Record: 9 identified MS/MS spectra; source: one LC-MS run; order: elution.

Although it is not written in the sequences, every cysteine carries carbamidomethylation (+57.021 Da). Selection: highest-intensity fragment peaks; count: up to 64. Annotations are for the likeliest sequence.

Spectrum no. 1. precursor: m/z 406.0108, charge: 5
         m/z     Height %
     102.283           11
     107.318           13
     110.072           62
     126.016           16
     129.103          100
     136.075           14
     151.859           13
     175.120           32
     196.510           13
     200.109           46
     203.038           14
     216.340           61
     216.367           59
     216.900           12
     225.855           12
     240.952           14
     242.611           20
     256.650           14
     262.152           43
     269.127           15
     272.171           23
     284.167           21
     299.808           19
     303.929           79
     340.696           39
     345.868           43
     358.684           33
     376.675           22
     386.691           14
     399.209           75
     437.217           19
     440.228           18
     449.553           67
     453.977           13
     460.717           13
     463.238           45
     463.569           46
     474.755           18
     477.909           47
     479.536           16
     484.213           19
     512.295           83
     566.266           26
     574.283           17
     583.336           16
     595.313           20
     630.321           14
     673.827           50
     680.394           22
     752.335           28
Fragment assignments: 175.120 y1, 262.152 y2, 399.209 y3, 200.109 y3++, 512.295 y4, 256.650 y4++, 583.336 y5, 340.696 y6++, 474.755 y9++, 477.909 y13+++, 673.827 b12++, 449.553 b12+++, 269.127 internal PGN, 437.217 internal PGNPA, 484.213 internal PDRD, 110.072 immonium H
Top candidate: SKELHPDRDPGNPALHSR
Confidence in the match: 0.90

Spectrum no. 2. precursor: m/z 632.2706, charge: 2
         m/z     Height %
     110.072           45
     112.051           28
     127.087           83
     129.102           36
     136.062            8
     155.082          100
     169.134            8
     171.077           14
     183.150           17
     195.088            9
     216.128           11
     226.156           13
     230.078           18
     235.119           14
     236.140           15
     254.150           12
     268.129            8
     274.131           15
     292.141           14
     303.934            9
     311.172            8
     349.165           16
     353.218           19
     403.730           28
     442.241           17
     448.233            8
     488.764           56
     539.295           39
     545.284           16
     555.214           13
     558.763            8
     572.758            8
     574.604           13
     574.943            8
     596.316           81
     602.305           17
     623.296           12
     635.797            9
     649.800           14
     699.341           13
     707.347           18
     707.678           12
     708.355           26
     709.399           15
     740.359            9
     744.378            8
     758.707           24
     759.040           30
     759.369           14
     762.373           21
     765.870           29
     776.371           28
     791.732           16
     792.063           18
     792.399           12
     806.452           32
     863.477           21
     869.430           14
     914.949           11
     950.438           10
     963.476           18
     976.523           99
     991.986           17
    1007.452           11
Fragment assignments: 349.165 y3, 448.233 y4, 230.078 b2, 129.102 y1-H2O, 555.214 b5-NH3
Top candidate: DNLNDDEVDSK
Confidence in the match: 0.90

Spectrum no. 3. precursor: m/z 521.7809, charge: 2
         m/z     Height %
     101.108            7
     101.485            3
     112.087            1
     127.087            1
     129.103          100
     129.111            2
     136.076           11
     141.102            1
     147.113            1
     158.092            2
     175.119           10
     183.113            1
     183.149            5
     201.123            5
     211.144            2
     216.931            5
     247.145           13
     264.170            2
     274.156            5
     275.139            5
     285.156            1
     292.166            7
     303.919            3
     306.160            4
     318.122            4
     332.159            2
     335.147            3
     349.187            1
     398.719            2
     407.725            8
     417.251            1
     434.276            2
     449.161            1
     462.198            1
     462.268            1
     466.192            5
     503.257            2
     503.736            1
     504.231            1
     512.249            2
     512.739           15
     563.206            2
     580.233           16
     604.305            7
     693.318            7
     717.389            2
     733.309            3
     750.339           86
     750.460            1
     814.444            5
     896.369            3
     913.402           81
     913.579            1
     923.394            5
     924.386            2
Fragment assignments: 175.119 y1, 503.257 y4, 604.305 y5, 717.389 y6, 814.444 y7, 407.725 y7++, 158.092 y1-NH3, 398.719 y7-H2O++, 201.123 a2, 112.087 immonium R-NH3
Top candidate: EVPLTAEQR
Confidence in the match: 0.90
Probable co-eluting peptide: KYGLNMCR, charge 2, m/z 521.25; its peaks: 292.166 b2, 335.147 y2, 349.187 b3, 462.268 b4, 466.192 y3, 580.233 y4, 693.318 y5, 750.339 y6, 913.402 y7

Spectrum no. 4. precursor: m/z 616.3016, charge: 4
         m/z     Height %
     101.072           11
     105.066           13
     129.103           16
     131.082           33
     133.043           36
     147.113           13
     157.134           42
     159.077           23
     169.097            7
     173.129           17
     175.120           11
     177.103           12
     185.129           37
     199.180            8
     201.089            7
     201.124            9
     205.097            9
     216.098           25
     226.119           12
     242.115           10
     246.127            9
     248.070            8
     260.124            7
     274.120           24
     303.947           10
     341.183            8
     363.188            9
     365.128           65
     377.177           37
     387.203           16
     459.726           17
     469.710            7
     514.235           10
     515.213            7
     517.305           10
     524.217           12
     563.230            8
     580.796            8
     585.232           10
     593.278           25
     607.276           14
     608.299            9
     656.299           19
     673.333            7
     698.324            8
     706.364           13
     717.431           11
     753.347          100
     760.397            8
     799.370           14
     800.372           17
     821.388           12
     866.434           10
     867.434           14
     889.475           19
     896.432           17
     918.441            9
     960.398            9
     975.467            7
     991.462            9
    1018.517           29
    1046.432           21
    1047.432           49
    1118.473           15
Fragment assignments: 147.113 y1, 363.188 y3, 593.278 y5, 706.364 y6, 821.388 y7, 918.441 y8, 459.726 y8++, 975.467 y9, 896.432 y17++, 159.077 b2, 260.124 b3, 129.103 y1-H2O, 242.115 b3-H2O, 341.183 b4-H2O, 131.082 a2, 216.098 internal SAG, 226.119 internal AGP, 101.072 immonium Q
Top candidate: SATVSPQPSHHSLSAGPDLTESEK
Confidence in the match: 0.90
Probable co-eluting peptide: GFCLPPHCSR, charge 2, m/z 615.78; its peaks: 175.120 y1, 205.097 b2, 365.128 b3, 656.299 y5, 753.347 y6, 866.434 y7

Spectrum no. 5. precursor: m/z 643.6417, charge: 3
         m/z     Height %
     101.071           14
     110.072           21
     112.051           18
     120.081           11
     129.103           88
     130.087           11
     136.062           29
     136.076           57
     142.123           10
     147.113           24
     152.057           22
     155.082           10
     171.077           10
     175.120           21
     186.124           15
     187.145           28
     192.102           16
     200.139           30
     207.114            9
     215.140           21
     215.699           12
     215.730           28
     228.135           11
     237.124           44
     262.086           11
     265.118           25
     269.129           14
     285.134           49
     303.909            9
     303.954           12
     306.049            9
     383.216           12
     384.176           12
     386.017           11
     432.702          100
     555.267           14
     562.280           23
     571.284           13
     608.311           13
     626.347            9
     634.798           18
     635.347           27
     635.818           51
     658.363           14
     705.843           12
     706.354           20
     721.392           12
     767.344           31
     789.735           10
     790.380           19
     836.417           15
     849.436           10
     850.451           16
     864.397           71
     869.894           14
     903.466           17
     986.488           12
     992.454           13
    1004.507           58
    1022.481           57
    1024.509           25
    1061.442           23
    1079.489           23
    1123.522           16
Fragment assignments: 175.120 y1, 383.216 y3, 555.267 y5, 767.344 y7, 384.176 y7++, 864.397 y8, 432.702 y8++, 992.454 y10, 1079.489 y11, 215.140 b2, 269.129 y5-H2O++, 187.145 a2, 110.072 immonium H, 120.081 immonium F
Top candidate: LTSGGSFTVSGAPPDGDHAR
Confidence in the match: 0.90

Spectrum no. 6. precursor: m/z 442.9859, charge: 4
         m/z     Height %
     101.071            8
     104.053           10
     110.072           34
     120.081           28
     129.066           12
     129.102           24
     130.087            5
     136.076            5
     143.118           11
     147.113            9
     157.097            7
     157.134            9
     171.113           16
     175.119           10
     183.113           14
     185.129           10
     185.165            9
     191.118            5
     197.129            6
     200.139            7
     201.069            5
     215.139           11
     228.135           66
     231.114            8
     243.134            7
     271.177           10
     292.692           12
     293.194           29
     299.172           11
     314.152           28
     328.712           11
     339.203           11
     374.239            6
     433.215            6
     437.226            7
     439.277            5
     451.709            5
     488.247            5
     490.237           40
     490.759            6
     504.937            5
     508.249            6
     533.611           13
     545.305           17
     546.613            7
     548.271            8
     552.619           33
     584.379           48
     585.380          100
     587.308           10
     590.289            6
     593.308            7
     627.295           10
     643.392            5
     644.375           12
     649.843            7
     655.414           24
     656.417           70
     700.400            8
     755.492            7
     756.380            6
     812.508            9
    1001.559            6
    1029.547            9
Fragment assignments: 175.119 y1, 433.215 y5, 490.237 y6, 627.295 y7, 314.152 y7++, 649.843 y13++, 533.611 y17+++, 552.619 y18+++, 171.113 b2, 1029.547 b11, 143.118 a2, 1001.559 a11, 110.072 immonium H, 120.081 immonium F
Top candidate: IGSGGVFRAPSIHGGSGGR
Confidence in the match: 0.99
Probable co-eluting peptide: AGVAPLQVK, charge 2, m/z 441.77; its peaks: 129.066 b2, 147.113 y1, 228.135 b3, 299.172 b4, 374.239 y3, 584.379 y5, 655.414 y6

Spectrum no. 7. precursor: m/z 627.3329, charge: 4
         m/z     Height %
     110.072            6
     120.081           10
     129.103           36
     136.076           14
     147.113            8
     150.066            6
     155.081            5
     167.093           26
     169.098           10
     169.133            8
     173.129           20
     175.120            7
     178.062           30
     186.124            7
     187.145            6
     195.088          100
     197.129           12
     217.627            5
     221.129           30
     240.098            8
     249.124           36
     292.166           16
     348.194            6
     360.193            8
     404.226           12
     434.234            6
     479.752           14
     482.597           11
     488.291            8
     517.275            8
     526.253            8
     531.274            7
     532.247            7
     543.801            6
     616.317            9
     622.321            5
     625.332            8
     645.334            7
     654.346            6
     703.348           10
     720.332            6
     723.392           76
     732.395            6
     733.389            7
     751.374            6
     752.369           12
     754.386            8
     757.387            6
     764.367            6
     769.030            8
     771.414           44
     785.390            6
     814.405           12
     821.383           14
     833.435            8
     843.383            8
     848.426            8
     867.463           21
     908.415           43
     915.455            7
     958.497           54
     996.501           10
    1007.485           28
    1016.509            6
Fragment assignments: 175.120 y1, 404.226 y3, 733.389 y6, 958.497 y8, 479.752 y8++, 543.801 y9++, 625.332 y10++, 723.392 y12++, 482.597 y12+++, 771.414 y20+++, 195.088 b2, 720.332 b7, 848.426 b8, 531.274 b10++, 167.093 a2, 169.098 internal PA, 169.133 internal VP-CO, 197.129 internal VP, 292.166 internal YK, 360.193 internal PVY, 488.291 internal PVYK, 517.275 internal YKPQ, 526.253 internal PALED, 654.346 internal PALEDK, 110.072 immonium H, 136.076 immonium Y
Top candidate: GHPALEDKNVPVYKPQTLDTQR
Confidence in the match: 0.90
Probable co-eluting peptide: TFVSGACDASIK, charge 2, m/z 628.31; its peaks: 147.113 y1, 249.124 b2, 348.194 b3, 764.367 y7, 821.383 y8, 908.415 y9, 1007.485 y10

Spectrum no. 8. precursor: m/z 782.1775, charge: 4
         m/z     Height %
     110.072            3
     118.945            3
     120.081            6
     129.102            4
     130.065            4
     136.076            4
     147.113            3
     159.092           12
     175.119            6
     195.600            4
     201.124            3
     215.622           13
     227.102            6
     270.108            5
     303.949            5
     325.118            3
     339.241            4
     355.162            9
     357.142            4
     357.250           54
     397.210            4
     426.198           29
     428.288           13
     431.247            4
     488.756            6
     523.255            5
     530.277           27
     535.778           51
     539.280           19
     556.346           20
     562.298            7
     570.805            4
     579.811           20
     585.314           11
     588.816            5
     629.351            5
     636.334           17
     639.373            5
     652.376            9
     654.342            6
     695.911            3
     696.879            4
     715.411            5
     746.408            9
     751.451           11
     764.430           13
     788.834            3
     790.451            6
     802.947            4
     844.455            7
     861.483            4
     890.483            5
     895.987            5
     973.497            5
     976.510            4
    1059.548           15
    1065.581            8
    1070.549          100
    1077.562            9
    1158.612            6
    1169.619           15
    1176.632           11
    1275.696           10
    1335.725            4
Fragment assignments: 147.113 y1, 1065.581 y9, 696.879 y12++, 746.408 y13++, 802.947 y14++, 895.987 y15++, 652.376 b6, 751.451 b7, 1335.725 b13, 129.102 y1-H2O, 588.816 y10-NH3++, 110.072 immonium H, 136.076 immonium Y, 159.092 immonium W
Top candidate: ARDIPVVIDADGLWLVAQQPALIHSYHK
Confidence in the match: 0.90
Probable co-eluting peptide: EHLSLPLADTVVPEEAQDLIR, charge 3, m/z 782.42; its peaks: 175.119 y1, 715.411 y6, 844.455 y7, 861.483 b8, 973.497 y8, 976.510 b9, 1070.549 y9, 1077.562 b10, 1169.619 y10, 1176.632 b11, 1275.696 b12

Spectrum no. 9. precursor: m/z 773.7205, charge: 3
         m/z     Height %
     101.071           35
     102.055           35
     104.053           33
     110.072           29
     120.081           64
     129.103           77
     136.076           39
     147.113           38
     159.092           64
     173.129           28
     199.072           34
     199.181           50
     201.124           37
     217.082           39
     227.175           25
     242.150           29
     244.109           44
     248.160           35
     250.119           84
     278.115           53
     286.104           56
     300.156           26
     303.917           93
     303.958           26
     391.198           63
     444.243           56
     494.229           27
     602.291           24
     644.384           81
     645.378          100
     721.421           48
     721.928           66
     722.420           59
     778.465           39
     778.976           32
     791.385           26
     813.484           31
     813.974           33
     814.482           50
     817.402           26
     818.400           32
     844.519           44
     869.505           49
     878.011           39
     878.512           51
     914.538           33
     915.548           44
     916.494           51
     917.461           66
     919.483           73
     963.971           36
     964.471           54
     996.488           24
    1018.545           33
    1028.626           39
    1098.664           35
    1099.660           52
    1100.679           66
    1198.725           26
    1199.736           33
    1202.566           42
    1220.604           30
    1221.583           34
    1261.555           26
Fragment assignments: 147.113 y1, 494.229 y4, 919.483 y8, 1018.545 y9, 444.243 b4, 129.103 y1-H2O, 791.385 b15-H2O++, 101.071 immonium Q, 102.055 immonium E, 104.053 immonium M
Top candidate: KSEVPPDSMQAMVAQLLSEMK
Confidence in the match: 0.90

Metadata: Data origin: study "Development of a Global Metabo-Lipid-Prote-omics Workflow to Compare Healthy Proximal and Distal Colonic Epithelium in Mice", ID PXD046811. Source organism: Mus musculus. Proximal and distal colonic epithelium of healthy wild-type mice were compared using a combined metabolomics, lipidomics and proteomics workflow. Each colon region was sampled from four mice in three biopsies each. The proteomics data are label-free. MTBE/MeOH/NH4Cl extraction; protein pellet lysed in urea, reduced, alkylated, trypsin digested, C18 desalted; nanoLC Q Exactive HF-X, DDA, positive mode. The protease here was trypsin. The peptide ions were fragmented by HCD; the mass spectrometer was Q Exactive HF-X.